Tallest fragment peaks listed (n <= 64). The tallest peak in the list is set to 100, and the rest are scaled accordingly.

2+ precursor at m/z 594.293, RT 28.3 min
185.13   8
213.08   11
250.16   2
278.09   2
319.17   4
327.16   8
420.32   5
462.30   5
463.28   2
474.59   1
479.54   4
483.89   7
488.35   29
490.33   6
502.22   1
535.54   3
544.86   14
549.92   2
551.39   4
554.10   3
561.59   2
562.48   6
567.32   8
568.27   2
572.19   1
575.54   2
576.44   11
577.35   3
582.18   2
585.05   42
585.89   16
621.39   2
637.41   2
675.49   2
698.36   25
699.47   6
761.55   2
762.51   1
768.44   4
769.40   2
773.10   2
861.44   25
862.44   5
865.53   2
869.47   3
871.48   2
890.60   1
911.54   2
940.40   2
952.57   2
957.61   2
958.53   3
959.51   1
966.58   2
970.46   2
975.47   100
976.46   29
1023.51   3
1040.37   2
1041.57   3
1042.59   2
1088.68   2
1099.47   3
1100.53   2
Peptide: VINYMM(ox)TTAK (prob. 75%); VINYM(ox)MTTAK (prob. 25%)
Same sequence; the site is what is uncertain.
Neutral mass: 1186.571 Da
Ion assignments (best match): 975.47 = y8, 585.05 = precursor-H2O 2+, 488.35 = y8 2+, 976.46 = y8 13C, 698.36 = y6, 861.44 = y7, 544.86 = y9 2+, 213.08 = b2, 327.16 = b3, 567.32 = y5, 185.13 = a2, 699.47 = y6 13C, 490.33 = b4, 420.32 = y4, 462.30 = a4, 862.44 = y7 13C, 768.44 = b6, 319.17 = y3, 1041.57 = b9, 958.53 = y8-NH3, 1023.51 = b9-H2O, 869.47 = b7, 621.39 = b5, 769.40 = b6 13C, 970.46 = b8, 568.27 = y5 13C, 1042.59 = b9 13C, 959.51 = y8-NH3 13C

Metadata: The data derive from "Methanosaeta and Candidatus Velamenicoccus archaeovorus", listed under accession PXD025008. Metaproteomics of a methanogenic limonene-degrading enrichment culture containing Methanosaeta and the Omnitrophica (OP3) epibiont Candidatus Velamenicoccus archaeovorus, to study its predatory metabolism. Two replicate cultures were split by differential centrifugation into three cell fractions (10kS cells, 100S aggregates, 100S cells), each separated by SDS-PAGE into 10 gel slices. Sample details: run type: fraction series; organism: Methanosaeta and Candidatus Velamenicoccus archaeovorus (enrichment culture); material: cells; medium: methanogenic medium with limonene as carbon source; extract: 10 000 S pellet (10kS cells); fraction: gel slice 10. Enzymatic digestion was performed using trypsin. Instrument: LTQ Orbitrap Velos, CID. MS2 resolution: low (0.5 m/z tolerance).